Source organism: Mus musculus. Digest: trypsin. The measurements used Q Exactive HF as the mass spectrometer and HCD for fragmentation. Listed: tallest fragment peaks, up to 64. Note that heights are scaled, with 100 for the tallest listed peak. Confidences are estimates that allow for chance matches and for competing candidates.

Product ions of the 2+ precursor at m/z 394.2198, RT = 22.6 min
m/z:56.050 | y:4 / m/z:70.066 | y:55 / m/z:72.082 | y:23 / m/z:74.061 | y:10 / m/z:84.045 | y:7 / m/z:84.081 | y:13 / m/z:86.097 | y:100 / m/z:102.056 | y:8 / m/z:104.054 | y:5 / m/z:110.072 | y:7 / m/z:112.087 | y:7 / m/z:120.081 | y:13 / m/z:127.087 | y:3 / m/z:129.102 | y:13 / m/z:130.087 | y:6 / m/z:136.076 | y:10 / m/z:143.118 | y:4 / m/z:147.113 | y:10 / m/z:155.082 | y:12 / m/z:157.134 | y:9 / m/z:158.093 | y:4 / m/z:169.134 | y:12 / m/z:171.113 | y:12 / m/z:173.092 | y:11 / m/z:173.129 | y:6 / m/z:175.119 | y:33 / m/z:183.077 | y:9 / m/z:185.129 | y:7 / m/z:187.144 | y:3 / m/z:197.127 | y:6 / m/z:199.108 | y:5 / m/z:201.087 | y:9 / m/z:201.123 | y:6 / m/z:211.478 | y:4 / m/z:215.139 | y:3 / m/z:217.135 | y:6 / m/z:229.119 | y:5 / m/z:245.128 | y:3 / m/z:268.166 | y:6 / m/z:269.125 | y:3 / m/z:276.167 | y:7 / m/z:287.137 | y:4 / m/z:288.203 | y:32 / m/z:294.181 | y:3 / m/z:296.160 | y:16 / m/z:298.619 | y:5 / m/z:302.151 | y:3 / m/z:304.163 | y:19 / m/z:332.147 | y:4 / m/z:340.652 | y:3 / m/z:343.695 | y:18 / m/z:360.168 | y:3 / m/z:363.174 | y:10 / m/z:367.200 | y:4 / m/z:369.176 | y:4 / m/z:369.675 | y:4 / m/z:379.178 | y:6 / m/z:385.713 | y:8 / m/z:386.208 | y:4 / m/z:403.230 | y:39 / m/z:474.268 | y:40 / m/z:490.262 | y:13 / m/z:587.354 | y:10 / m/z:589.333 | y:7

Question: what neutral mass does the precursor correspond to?
786.425 Da, i.e. (m/z − 1.00728) × 2.

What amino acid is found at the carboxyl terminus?
The residue is arginine (R).

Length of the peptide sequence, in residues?
A total of 7 residues.

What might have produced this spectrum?
TPVSDLR
Probability correct: 95%

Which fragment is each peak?
70.066,Imm-P
72.082,Imm-V
74.061,a1
86.097,Imm-L/I
112.087,Imm-R-NH3
158.093,y1-NH3
169.134,int PV-CO
171.113,a2
175.119,y1
197.127,int PV
199.108,b2
201.123,int DL-CO
229.119,int DL
288.203,y2
343.695,y6 2+
367.200,b4-H2O
386.208,y3-NH3
403.230,y3
490.262,y4
589.333,y5

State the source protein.
Titin (Ttn, A2ASS6), residues 22413 to 22419.

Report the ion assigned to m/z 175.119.
m/z 175.119 is assigned as y1, that is, the last residue (R), charge 1+.

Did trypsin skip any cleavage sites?
No, none.